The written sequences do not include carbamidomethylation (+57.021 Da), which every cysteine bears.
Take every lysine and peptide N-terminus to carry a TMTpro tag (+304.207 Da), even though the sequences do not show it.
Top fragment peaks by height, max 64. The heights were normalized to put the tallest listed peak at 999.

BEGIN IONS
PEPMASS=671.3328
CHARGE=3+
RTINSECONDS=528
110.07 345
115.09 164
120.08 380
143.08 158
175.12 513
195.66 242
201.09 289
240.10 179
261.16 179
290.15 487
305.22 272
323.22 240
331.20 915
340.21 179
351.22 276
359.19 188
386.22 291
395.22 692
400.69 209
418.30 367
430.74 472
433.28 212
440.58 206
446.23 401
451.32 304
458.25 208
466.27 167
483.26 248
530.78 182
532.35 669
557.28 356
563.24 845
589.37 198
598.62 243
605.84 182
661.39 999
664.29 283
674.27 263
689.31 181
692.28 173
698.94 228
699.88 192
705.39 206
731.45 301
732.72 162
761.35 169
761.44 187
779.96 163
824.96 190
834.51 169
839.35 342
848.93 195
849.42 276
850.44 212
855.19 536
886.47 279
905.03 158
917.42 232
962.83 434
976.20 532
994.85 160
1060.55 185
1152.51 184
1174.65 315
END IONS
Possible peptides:
#1 LNEQAAELFESGEDR (99%)
Modifications: only the fixed ones | Elemental formula: C79[13C]7H135N21[15N]2O32 | Calculated monoisotopic mass: 2010.9819 Da | Bonds covered: 9 of 14 | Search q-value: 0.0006 | Source protein: Ubiquitin carboxyl-terminal hydrolase 25 (USP25, Q9UHP3) | Location: 935-949 | Protein's organism: Homo sapiens | Residues whose order the peaks leave open: N2-E3, Q4-A5, A6-E7, S11-E13
What each peak is:
mz,ion
175.12,y1
290.15,y2
563.24,y5
692.28,y6
839.35,y7
1152.51,y10
418.30,b1
661.39,b3
1060.55,b7
674.27,y6-18
120.08,immonium F

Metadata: Organism of origin: Homo sapiens. Conditions of this sample: run type: fraction series; material: spinal cord tissue; extract: high-pH reversed-phase peptide fraction; fraction: 43. Cleaved with trypsin. Instrument = Orbitrap Astral; fragmentation = HCD.